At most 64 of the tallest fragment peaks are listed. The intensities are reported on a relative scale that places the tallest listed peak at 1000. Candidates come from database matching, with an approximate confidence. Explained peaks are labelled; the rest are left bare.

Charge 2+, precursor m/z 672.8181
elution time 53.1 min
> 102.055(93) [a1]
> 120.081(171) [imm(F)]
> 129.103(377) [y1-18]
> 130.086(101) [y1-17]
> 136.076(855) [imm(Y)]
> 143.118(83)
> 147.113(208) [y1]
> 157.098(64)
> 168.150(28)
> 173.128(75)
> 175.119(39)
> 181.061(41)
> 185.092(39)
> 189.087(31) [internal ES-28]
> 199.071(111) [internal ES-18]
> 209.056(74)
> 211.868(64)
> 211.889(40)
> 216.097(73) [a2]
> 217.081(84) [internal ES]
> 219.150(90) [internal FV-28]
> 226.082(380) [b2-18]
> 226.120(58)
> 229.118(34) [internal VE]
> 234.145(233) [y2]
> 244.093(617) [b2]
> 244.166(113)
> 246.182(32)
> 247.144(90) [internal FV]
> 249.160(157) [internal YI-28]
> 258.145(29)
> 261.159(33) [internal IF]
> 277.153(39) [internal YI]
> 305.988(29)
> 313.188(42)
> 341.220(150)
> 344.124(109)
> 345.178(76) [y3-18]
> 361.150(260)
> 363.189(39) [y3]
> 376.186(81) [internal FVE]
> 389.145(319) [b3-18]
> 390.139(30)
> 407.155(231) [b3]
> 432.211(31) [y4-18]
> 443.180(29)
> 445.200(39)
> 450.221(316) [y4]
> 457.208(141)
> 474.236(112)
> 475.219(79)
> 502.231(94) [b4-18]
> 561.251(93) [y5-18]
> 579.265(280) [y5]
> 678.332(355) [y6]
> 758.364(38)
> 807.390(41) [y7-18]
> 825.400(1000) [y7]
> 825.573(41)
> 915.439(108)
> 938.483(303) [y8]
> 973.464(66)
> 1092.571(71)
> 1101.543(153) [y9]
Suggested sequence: ENYIFVESESK - 0.99
Monoisotopic mass: 1343.6245 Da
Error: -2.1 ppm
Matched intensity: 77%
Backbone bonds with an ion: 9 of 10
From protein: tRNA 2-selenouridine synthase,selenophosphate-dependent Rhodanese-like domain protein (CD630_13250, Q18BI8)
Taxon: Clostridioides difficile
Residues whose order the peaks leave open: E1-N2

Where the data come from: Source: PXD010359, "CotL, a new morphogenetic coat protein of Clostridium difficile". Sample organism: Clostridioides difficile 630. Conditions of this sample: strain: 630; material: spores; extract: total spore proteins, urea 8 M. Digest: trypsin. The instrument in this experiment was Q Exactive HF; ions were fragmented by HCD.